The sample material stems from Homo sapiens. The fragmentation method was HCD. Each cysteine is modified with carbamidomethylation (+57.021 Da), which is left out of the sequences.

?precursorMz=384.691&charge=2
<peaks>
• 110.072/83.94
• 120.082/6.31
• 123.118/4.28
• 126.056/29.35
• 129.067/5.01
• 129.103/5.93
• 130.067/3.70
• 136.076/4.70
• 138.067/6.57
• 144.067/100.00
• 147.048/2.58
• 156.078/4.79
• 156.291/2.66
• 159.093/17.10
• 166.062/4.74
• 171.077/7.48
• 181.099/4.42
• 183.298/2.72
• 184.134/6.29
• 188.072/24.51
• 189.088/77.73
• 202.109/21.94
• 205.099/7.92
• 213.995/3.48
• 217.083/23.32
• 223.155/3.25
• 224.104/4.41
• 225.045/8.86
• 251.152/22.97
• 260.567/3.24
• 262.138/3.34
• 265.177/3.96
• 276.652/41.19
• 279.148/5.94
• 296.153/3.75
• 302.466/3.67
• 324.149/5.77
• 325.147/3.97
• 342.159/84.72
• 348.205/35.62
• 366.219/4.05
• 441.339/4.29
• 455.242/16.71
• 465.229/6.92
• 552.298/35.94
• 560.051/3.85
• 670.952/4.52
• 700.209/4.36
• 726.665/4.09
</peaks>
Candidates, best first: {"DTPLHW": "fairly high, 90%"}
Modified residues: none
Molecular formula: C36H49N9O10
Matched intensity: 58%
Cleavages seen: 4 of 5
Organism: Homo sapiens
Precursor neutral mass: 767.367 Da
Stretches of unproven order: D1-T2
Fragment ions: 110.072 [H immonium] | 159.093 [W immonium] | 189.088 [a2] | 205.099 [y1] | 217.083 [b2] | 223.155 [int. LH-CO] | 251.152 [int. LH] | 276.652 [y4++] | 324.149 [y2-H2O] | 342.159 [y2] | 348.205 [int. PLH] | 455.242 [y3] | 552.298 [y4]